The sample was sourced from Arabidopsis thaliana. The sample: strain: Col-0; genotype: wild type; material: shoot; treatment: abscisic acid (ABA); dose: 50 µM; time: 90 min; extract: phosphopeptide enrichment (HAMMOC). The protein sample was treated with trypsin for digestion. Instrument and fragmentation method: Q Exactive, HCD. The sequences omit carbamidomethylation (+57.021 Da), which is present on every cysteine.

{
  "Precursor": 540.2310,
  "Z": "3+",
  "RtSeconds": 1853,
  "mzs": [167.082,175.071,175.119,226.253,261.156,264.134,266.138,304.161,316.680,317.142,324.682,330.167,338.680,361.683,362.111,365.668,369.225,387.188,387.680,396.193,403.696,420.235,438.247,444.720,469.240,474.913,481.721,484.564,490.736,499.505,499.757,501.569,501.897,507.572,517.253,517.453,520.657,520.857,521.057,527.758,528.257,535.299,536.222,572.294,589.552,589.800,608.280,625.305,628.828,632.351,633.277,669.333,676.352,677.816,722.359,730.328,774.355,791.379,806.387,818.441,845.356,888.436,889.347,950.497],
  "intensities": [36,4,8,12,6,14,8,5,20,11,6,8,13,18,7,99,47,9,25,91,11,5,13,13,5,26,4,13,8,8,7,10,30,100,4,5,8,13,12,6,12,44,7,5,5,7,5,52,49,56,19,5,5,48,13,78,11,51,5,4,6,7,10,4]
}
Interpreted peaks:
- 175.119: y1
- 369.225: y3
- 536.222: y4
- 633.277: y5
- 317.142: y5^2+
- 730.328: y6
- 365.668: y6^2+
- 845.356: y7
- 677.816: y11^2+
- 484.564: y12^3+
- 362.111: b3
- 438.247: y4-H3PO4
- 535.299: y5-H3PO4
- 632.351: y6-H3PO4
- 316.680: y6-H3PO4^2+
- 628.828: y11-H3PO4^2+
- 167.082: b2-H3PO4
- 264.134: b3-H3PO4
- 420.235: b4-H3PO4
- 676.352: b6-H3PO4
- 338.680: b6-H3PO4^2+
- 791.379: b7-H3PO4
- 396.193: b7-H3PO4^2+
- 888.436: b8-H3PO4
- 444.720: b8-H3PO4^2+
- 507.572: precursor-H3PO4^3+
- 528.257: int. RQQD
- 625.305: int. PRQQD
- 722.359: int. PPRQQD
Likeliest peptide: S[Phospho]PPRQQDPPS[Phospho]PPR - very strong
Molecular formula: C62H101N21O26P2; Intensity explained: 74%; Backbone bonds with an ion: 9 of 12; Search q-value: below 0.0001; Source protein: Putative extensin (At2g46630, Q9ZNU3); Species: Arabidopsis thaliana; Precursor neutral mass: 1617.671 Da